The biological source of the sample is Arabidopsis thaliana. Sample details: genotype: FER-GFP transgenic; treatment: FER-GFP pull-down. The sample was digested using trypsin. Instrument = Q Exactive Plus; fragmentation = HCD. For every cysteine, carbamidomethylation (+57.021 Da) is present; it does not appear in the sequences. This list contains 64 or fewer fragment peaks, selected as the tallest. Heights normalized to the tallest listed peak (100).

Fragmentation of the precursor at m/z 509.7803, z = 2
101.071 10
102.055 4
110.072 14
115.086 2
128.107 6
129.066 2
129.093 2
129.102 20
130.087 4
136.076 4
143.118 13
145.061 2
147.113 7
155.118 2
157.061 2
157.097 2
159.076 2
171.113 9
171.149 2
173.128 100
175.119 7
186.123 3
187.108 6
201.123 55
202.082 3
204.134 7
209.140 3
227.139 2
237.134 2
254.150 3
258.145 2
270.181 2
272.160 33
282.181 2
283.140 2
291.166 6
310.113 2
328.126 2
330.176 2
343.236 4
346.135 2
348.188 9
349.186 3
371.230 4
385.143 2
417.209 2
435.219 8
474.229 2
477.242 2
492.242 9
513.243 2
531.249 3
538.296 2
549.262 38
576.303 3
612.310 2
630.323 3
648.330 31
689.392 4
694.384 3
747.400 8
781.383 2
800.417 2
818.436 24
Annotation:
147.11,y(1) +K
204.13,y(2) +G
291.17,y(3) +S
348.19,y(4) +G
435.22,y(5) +S
492.24,y(6) +G
549.26,y(7) +G
648.33,y(8) +V
747.40,y(9) +V
818.44,y(10) +A
201.12,b(2) +TV
272.16,b(3) +A
371.23,b(4) +V
129.10,y(1)-H2O
130.09,y(1)-NH3
186.12,y(2)-H2O
187.11,y(2)-NH3
330.18,y(4)-H2O
417.21,y(5)-H2O
474.23,y(6)-H2O
531.25,y(7)-H2O
630.32,y(8)-H2O
254.15,b(3)-H2O
173.13,a(2)
343.24,a(4)
143.12,int. VA-CO
145.06,int. GS
157.10,int. VG
171.11,int. VA
202.08,int. GGS
270.18,int. VAV
Candidates, best first:
  TVAVVGGSGSGK (prob. 0.99)
Chemical formula: C42H75N13O16
Precursor error: +0.6 ppm
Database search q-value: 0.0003
Precursor neutral mass: 1017.546 Da